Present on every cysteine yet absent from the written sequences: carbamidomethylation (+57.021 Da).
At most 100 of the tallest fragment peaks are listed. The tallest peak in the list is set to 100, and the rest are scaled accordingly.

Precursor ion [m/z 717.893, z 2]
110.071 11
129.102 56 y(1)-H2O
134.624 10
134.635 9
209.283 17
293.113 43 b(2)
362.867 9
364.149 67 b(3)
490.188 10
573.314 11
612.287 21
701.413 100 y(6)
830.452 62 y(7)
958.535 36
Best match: YEALKEPMVARK
Estimated probability: 90%
Chemical formula: C64H107N17O18S | Neutral mass: 1433.771 Da

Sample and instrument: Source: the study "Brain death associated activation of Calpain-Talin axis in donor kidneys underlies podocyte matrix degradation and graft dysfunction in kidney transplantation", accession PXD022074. The sample under study is from Homo sapiens. Recorded for this sample: run type: fraction series; material: kidney cortex biopsy, pooled; fraction: gel slice 04. Proteins were cut into peptides with trypsin. The data come from Q Exactive HF.